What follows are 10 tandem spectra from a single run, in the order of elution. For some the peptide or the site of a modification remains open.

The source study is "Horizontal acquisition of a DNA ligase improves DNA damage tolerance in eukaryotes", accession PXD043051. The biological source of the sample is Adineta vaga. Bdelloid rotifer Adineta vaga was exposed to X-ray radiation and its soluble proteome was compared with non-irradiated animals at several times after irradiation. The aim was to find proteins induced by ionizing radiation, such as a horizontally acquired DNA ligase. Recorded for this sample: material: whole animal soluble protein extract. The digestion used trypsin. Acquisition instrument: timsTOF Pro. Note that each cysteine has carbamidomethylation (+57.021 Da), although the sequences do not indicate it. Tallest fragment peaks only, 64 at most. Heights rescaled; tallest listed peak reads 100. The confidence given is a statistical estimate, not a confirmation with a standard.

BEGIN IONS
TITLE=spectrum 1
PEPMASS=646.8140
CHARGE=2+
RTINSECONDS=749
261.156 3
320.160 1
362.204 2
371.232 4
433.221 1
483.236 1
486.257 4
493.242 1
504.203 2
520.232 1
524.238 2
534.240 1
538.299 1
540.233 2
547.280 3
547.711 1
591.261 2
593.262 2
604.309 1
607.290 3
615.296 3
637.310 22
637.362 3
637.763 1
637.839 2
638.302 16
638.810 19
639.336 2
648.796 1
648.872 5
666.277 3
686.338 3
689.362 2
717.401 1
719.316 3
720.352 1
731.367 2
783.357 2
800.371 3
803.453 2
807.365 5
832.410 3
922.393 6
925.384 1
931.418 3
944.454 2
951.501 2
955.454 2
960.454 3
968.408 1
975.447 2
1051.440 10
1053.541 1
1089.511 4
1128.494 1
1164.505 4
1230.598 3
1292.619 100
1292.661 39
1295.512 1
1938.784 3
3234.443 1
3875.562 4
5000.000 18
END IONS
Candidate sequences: {"KLEEEGNTGMGK": 0.90}
Identified fragments: [(371.232, "b3"), (483.236, "b4-NH3"), (493.242, "y5"), (607.290, "y6"), (638.302, "precursor-NH3++"), (686.338, "b6"), (783.357, "b7-NH3"), (800.371, "b7"), (922.393, "y9"), (1051.440, "y10"), (1128.494, "b11-H2O"), (1164.505, "y11"), (1292.619, "precursor")]

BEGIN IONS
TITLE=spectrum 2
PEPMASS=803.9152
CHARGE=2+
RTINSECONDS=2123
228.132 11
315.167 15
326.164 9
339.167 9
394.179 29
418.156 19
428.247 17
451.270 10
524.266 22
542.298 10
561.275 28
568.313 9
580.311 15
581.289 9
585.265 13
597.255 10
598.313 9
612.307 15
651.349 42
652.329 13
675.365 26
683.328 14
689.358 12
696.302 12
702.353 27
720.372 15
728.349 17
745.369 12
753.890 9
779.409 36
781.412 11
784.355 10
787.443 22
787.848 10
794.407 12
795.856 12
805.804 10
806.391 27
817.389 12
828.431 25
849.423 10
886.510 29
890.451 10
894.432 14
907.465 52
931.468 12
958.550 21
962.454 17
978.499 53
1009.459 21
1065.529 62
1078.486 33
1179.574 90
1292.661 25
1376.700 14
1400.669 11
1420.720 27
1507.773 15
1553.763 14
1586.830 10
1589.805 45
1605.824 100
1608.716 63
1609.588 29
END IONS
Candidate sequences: {"VSQLNSAQQAEYLR": 0.99}
Identified fragments: [(315.167, "b3"), (428.247, "b4"), (451.270, "y3"), (524.266, "y9-H2O++"), (542.298, "b5"), (580.311, "y4"), (581.289, "y10-H2O++"), (612.307, "b6-NH3"), (651.349, "y5"), (683.328, "b7-NH3"), (702.353, "y12-NH3++"), (745.369, "y13-H2O++"), (779.409, "y6"), (828.431, "b8"), (890.451, "y7-NH3"), (907.465, "y7"), (978.499, "y8"), (1065.529, "y9"), (1179.574, "y10"), (1292.661, "y11"), (1420.720, "y12"), (1507.773, "y13")]
Probably mixed in: VQTGTCAVLITGNNR [z=2] - b2 228.132, y5 561.275, y7 787.443, b8 817.389, y8 886.510, y13 1376.700

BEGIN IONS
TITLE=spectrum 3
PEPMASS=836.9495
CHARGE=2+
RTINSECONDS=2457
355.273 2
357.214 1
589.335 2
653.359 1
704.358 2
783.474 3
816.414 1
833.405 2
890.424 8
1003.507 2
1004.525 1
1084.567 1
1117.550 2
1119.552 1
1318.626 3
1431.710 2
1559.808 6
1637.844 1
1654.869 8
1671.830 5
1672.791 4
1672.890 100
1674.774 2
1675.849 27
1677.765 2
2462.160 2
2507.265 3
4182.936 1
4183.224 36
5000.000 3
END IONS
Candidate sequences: {"IKLSNNLGEDEATLR": 0.90}
Identified fragments: [(355.273, "b3"), (589.335, "y5"), (653.359, "b6-NH3"), (704.358, "y6"), (783.474, "b7"), (833.405, "y7"), (890.424, "y8"), (1003.507, "y9"), (1084.567, "b10"), (1117.550, "y10"), (1318.626, "y12"), (1431.710, "y13"), (1559.808, "y14"), (1672.890, "precursor")]

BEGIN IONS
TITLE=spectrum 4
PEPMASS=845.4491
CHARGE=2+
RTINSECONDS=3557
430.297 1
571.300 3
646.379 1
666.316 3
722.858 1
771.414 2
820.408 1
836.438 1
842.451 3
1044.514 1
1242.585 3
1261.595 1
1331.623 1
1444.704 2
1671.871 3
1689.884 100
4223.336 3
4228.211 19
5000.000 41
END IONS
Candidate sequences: {"RWLDTVASDSEAIVK": 0.90}
Identified fragments: [(430.297, "y4"), (571.300, "b4"), (646.379, "y6"), (666.316, "b12++"), (722.858, "b13++"), (771.414, "b6"), (836.438, "precursor-H2O++"), (842.451, "b7"), (1044.514, "b9"), (1242.585, "b11-H2O"), (1331.623, "b12"), (1444.704, "b13"), (1689.884, "precursor")]

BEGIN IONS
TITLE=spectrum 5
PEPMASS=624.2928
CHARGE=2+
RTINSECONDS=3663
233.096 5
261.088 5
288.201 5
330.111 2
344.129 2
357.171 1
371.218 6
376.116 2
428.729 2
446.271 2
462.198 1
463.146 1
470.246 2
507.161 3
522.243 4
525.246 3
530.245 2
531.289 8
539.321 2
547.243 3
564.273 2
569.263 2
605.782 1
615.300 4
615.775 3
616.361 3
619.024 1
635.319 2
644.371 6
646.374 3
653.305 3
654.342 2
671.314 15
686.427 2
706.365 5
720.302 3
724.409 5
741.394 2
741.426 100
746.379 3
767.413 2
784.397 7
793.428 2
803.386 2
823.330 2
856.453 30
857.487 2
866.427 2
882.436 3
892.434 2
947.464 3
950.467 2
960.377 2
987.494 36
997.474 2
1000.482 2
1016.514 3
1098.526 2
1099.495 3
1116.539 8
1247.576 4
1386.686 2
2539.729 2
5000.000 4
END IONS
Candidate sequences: {"MEMDPLNELR": 0.99}
Identified fragments: [(233.096, "a2"), (261.088, "b2"), (288.201, "y2"), (344.129, "int(MDP)"), (371.218, "y6++"), (376.116, "int(EMD)"), (428.729, "y7++"), (507.161, "b4"), (531.289, "y4"), (615.775, "precursor-NH3++"), (644.371, "y5"), (724.409, "y6-NH3"), (741.426, "y6"), (856.453, "y7"), (960.377, "b8"), (987.494, "y8"), (1098.526, "y9-H2O"), (1099.495, "y9-NH3"), (1116.539, "y9"), (1247.576, "precursor")]

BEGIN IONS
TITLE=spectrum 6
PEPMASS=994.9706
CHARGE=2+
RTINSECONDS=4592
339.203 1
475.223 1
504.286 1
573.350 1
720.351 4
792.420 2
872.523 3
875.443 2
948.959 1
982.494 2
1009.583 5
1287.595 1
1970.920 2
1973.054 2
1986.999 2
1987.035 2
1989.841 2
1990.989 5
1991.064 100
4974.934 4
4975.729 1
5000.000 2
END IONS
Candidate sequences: {"MEITLDTDYDPSAYLNK": 0.60, "other": 0.40}
Identified fragments: [(475.223, "b4"), (792.420, "y7")]

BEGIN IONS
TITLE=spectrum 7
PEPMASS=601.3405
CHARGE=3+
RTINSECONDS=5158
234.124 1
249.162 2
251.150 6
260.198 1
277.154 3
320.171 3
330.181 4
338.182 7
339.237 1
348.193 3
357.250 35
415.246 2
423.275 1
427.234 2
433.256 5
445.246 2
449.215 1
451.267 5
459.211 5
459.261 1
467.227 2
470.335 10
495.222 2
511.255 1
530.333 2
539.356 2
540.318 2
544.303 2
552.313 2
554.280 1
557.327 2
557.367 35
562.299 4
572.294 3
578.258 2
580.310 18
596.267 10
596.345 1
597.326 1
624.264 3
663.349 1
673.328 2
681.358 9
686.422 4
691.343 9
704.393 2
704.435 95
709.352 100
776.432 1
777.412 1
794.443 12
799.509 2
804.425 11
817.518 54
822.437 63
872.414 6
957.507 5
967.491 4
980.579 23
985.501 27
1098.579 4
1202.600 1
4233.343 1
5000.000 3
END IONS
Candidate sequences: {"IHSLEEIYLFSLPIK": 0.99}
Identified fragments: [(249.162, "int(IY-CO)"), (251.150, "b2"), (260.198, "y2"), (277.154, "int(IY)"), (320.171, "b3-H2O"), (330.181, "int(LFS-H2O)"), (338.182, "b3"), (339.237, "y3-H2O"), (348.193, "int(LFS)"), (357.250, "y3"), (423.275, "a4"), (433.256, "b4-H2O"), (445.246, "int(FSLP)"), (451.267, "b4"), (459.211, "int(SLEE)"), (467.227, "int(HSLE)"), (470.335, "y4"), (511.255, "int(YLFS)"), (539.356, "y5-H2O"), (552.313, "a5"), (557.367, "y5"), (562.299, "b5-H2O"), (580.310, "b5"), (681.358, "a6"), (686.422, "y6-H2O"), (691.343, "b6-H2O"), (704.435, "y6"), (709.352, "b6"), (776.432, "y13++"), (794.443, "a7"), (799.509, "y7-H2O"), (804.425, "b7-H2O"), (817.518, "y7"), (822.437, "b7"), (957.507, "a8"), (967.491, "b8-H2O"), (980.579, "y8"), (985.501, "b8"), (1098.579, "b9")]

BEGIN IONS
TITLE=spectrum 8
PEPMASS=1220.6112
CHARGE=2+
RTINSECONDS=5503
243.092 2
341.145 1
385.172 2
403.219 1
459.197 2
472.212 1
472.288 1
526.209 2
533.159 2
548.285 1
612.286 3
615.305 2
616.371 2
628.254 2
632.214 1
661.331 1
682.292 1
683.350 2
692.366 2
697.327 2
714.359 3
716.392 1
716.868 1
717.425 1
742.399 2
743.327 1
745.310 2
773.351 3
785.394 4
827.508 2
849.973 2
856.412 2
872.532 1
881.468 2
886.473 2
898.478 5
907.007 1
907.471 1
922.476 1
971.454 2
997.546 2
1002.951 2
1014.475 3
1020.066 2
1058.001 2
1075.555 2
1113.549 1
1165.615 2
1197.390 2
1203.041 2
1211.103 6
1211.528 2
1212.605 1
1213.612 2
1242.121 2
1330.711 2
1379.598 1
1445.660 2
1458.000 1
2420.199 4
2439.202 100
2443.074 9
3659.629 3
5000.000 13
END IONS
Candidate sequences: {"INVQCVALVNDTVGTLMACAYK": 0.90}
Identified fragments: [(612.286, "y5"), (697.327, "b6-NH3"), (714.359, "b6"), (743.327, "y6"), (785.394, "b7"), (856.412, "y7"), (881.468, "b8-NH3"), (898.478, "b8"), (997.546, "b9"), (1014.475, "y9"), (1113.549, "y10")]

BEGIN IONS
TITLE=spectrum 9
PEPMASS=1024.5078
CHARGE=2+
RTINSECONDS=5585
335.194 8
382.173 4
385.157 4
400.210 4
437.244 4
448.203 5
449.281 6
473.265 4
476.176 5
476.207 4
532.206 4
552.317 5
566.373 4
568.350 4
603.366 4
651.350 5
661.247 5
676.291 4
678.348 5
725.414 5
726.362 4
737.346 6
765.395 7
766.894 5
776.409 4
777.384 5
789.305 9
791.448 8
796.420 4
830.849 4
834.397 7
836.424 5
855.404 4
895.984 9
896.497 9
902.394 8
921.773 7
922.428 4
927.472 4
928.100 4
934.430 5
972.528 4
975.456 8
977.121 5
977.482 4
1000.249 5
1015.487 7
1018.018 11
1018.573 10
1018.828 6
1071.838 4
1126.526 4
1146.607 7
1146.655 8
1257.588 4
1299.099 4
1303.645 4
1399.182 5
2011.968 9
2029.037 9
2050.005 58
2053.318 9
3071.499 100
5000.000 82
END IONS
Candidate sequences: {"[-17.0265]-QEYQEQIQNLTEILSTK": 0.90}
Identified fragments: [(335.194, "y3"), (532.206, "b4"), (661.247, "b5"), (789.305, "b6"), (791.448, "y7"), (902.394, "b7"), (1018.573, "y9"), (1146.655, "y10"), (1257.588, "b10")]

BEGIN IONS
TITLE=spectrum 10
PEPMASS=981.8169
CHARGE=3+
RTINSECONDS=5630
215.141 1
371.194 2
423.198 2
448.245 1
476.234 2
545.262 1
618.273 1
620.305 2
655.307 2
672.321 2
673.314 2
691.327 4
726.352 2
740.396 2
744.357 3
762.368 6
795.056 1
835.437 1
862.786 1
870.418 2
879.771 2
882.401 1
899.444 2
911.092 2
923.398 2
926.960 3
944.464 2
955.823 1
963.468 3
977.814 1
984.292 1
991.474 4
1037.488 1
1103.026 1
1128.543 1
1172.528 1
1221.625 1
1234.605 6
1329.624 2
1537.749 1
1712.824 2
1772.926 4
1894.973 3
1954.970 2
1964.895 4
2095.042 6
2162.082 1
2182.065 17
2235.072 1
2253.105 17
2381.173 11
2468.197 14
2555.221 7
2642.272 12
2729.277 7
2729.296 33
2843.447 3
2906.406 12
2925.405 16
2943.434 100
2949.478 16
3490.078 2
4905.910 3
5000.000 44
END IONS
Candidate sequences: {"TLSSSSQASIEIDSLHEGVDFYSTITR": 0.98}
Identified fragments: [(215.141, "b2"), (371.194, "b4-H2O"), (423.198, "int(HEGV)"), (476.234, "b5"), (545.262, "b6-H2O"), (673.314, "b7-H2O"), (691.327, "b7"), (740.396, "y6"), (744.357, "b8-H2O"), (762.368, "b8"), (870.418, "y15++"), (926.960, "y16++"), (944.464, "b10-H2O"), (991.474, "y17++"), (1234.605, "y22++"), (1537.749, "y13"), (2095.042, "y18"), (2182.065, "y19"), (2235.072, "y20-H2O"), (2253.105, "y20"), (2381.173, "y21"), (2468.197, "y22"), (2642.272, "y24"), (2729.296, "y25"), (2943.434, "precursor")]